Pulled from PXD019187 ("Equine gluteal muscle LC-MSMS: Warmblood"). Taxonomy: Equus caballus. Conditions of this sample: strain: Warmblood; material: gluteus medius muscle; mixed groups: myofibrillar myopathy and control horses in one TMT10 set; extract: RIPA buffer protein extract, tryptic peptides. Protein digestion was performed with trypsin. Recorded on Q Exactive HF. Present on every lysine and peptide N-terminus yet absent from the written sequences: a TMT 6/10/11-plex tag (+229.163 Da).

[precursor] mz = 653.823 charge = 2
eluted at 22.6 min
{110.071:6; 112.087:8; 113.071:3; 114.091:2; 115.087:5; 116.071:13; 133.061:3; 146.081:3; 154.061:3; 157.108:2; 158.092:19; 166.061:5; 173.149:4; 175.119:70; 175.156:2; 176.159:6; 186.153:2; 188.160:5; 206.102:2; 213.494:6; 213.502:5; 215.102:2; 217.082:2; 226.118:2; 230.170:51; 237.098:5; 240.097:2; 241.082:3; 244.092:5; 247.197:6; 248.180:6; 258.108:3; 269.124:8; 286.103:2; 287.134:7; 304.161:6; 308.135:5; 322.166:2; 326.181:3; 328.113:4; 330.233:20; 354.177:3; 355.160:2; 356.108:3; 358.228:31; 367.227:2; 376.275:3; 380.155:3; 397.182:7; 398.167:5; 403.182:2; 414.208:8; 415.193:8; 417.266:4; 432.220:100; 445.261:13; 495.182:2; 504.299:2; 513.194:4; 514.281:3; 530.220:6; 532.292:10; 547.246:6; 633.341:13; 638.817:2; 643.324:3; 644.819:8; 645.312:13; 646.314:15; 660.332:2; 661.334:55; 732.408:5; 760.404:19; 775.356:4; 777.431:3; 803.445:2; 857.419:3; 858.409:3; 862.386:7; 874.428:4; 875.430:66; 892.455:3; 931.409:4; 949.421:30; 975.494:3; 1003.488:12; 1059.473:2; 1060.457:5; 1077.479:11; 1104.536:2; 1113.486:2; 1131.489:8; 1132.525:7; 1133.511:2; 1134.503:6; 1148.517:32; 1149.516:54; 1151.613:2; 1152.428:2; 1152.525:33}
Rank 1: QSSEVDQER
Assignment confidence: high
Next best: -
Matched intensity: 67% | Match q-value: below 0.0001 | Order not fixed by the main ion series: none
Fragment assignments:
ion	m/z
y3	432.220
y1	175.119
b6	875.430
b4	661.334
cleaved tag	230.170
b1	358.228
y8	949.421
a1	330.233
y1-NH3	158.092
b5	760.404
y5	646.314
a4	633.341
prec-NH3²⁺	645.312
b2	445.261
b7	1003.488
b3	532.292
y3-NH3	415.193
prec-H2O²⁺	644.819
y3-H2O	414.208
imm. R-NH3	112.087
y7	862.386
y2-NH3	287.134
b8	1132.525
y4-NH3	530.220
y4	547.246
y2	304.161
int(DQ)	244.092
a5	732.408
a2	417.266
y6	775.356
y8-H2O	931.409
a7	975.494
b6-H2O	857.419
b3-H2O	514.281
int(QE)	258.108
b4-H2O	643.324
b6-NH3	858.409
a8	1104.536
int(VD)	215.102
a3	504.299
int(QE-H2O)	240.097
y1-H2O	157.108
int(SE)	217.082
int(SSEV)	403.182